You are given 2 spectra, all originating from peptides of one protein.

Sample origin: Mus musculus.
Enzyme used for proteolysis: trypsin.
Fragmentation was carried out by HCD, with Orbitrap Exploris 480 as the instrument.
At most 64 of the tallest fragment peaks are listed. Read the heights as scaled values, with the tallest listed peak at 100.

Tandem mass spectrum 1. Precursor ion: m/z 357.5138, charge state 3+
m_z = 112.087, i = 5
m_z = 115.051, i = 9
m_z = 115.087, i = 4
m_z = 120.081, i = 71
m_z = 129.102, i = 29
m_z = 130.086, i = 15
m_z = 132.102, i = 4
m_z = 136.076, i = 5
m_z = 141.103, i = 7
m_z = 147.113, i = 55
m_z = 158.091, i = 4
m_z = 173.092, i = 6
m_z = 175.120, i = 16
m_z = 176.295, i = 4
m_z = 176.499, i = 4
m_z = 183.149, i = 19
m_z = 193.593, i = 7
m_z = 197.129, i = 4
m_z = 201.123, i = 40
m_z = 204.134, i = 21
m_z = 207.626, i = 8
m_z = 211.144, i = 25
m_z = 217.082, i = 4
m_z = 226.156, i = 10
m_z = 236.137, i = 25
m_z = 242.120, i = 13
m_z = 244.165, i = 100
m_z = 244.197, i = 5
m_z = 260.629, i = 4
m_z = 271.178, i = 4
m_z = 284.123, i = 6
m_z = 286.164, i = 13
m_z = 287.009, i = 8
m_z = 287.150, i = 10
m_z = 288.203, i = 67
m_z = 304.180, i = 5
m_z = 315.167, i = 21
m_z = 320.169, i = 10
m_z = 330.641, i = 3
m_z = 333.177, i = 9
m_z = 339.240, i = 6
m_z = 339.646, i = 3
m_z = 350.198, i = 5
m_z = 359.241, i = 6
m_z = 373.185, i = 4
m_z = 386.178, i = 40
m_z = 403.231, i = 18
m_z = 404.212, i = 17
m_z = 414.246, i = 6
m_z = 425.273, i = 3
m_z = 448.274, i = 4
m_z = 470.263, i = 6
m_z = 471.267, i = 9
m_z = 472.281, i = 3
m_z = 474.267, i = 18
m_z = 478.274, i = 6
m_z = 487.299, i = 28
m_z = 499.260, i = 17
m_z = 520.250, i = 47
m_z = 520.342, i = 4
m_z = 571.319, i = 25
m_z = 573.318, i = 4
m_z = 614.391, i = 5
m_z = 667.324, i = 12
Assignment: FRTDFAEGK (prob. 0.99)
Labelled peaks: immonium F = 120.081, y1 = 147.113, b4 = 520.250, y1-H2O = 129.102, y3-H2O = 315.167, y2 = 204.134, y4 = 404.212, y1-NH3 = 130.086, b2-H2O = 286.164, b5 = 667.324, b2-NH3 = 287.150, y3 = 333.177, immonium R-NH3 = 112.087, b2 = 304.180, internal RTD = 373.185, b4^2 = 260.629

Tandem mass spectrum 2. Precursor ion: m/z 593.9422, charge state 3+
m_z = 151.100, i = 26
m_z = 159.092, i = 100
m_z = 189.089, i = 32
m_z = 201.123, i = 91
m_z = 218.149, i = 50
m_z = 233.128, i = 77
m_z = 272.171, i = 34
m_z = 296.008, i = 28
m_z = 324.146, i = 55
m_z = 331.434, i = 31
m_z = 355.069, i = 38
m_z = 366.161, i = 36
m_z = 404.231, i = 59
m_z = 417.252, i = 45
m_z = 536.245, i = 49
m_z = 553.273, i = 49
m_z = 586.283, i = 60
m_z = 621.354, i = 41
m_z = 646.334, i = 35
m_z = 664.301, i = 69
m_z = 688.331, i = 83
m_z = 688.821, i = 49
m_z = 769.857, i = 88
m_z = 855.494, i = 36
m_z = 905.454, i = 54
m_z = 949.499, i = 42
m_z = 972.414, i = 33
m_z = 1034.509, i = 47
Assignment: SGPYGFHEMQELWAK (prob. 0.99)
Labelled peaks: immonium W = 159.092, y2-NH3 = 201.123, y12^2 = 769.857, y11^2 = 688.331, y9^2 = 586.283, y3 = 404.231, y7 = 905.454, y2 = 218.149, y8 = 1034.509

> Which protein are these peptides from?
DnaJ heat shock protein family (Hsp40) member C13 (Dnajc13, D4AFX7).